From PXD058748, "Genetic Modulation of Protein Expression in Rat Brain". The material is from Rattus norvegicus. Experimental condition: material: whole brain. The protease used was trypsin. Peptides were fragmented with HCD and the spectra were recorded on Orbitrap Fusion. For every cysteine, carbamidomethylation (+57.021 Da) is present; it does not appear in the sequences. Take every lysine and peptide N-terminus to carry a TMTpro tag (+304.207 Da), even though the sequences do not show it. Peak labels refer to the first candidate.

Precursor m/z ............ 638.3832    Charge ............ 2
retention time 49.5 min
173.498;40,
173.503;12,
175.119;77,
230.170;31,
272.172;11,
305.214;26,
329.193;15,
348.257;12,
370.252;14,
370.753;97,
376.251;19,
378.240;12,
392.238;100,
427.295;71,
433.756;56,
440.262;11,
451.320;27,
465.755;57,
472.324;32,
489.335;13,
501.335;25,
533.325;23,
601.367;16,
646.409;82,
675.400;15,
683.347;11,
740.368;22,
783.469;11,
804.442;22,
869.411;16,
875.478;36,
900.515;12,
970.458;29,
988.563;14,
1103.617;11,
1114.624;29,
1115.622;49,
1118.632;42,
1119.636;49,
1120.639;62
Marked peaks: y1 = 175.119; b6 = 875.478; y4 = 472.324; intact tag = 305.214; b5 = 804.442; b1 = 376.251; y5 = 601.367; b4 = 675.400; b7 = 988.563; b2 = 489.335; a1 = 348.257; y8 = 900.515
Peptide candidates:
- ALGEEALLR (0.99)
Precursor mass error: -0.0 ppm
Explained intensity: 22%
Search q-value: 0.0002
Protein's organism: Rattus norvegicus
Measured neutral mass: 1274.752 Da
Order taken from the database: G3-E4